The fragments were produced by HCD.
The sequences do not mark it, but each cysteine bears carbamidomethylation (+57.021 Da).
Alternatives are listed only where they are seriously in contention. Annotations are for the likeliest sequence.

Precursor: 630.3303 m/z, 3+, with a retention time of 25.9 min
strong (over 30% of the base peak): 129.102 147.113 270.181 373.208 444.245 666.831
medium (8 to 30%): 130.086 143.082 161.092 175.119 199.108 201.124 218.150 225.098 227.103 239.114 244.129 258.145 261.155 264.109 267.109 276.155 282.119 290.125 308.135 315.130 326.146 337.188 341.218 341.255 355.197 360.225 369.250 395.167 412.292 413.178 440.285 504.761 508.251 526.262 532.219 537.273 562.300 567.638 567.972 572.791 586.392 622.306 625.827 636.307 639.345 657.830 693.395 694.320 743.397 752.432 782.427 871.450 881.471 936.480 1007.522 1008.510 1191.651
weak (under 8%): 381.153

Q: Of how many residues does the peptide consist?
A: 17 residues.

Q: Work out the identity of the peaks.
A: 147.113 y1, 276.155 y2, 373.208 y3, 444.245 y4, 743.397 y7, 871.450 y8, 1008.510 y9, 504.761 y9^2, 625.827 y11^2, 782.427 y14^2, 567.638 y15^3, 326.146 b3, 413.178 b4, 526.262 b5, 639.345 b6, 752.432 b7, 881.471 b8, 666.831 b12^2, 129.102 y1-H2O, 130.086 y1-NH3, 258.145 y2-H2O, 355.197 y3-H2O, 308.135 b3-H2O, 395.167 b4-H2O, 508.251 b5-H2O, 622.306 b11-H2O^2, 657.830 b12-H2O^2, 161.092 a2, 199.108 int PE-CO, 201.124 int SL, 225.098 int HS, 227.103 int PE, 239.114 int TH, 267.109 int EH, 315.130 int QDA, 381.153 int HQD, 567.972 y15^3 13C

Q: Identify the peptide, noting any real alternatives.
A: STHSLLLEHQDAIAPEK 99%